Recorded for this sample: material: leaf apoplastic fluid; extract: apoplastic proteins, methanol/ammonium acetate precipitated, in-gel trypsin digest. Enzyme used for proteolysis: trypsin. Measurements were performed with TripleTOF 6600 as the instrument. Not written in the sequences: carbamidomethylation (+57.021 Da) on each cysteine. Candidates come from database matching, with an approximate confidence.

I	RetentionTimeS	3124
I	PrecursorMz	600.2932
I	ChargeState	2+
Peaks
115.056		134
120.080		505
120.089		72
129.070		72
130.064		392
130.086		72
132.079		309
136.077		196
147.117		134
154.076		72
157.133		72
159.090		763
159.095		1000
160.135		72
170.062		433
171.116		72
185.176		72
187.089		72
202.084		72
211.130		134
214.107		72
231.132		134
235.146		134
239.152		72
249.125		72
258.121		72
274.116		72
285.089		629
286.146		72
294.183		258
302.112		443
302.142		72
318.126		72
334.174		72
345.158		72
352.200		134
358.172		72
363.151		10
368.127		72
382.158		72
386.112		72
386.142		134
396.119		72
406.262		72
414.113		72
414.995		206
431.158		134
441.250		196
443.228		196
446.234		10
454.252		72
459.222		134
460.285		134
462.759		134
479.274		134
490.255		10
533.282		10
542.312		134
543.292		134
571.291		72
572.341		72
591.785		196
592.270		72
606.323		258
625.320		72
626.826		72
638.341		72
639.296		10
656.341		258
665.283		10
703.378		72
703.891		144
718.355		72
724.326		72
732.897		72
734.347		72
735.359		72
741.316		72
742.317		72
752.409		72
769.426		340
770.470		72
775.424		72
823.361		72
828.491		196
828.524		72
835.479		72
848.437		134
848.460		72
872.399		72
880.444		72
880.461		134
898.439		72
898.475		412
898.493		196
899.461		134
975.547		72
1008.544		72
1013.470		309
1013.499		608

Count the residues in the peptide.
Number of residues: 9.

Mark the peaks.
147.117 is y1 +K, 294.183 is y2 +F, 441.250 is y3 +F, 656.341 is y5 +NT, 769.426 is y6 +L, 898.475 is y7 +E, 1013.499 is y8 +D, 302.112 is b2 +WD, 431.158 is b3 +E, 130.086 is y1-17, 638.341 is y5-18, 752.409 is y6-17, 880.461 is y7-18, 741.316 is b6-18, 742.317 is b6-17, 274.116 is a2, 591.785 is p-17^2+, 120.080 is imm(F), 159.090 is imm(W)

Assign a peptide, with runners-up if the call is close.
WDELNTFFK 99%

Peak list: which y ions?
y1, y2, y3, y5, y6, y7 and y8.

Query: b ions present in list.
b2 and b3.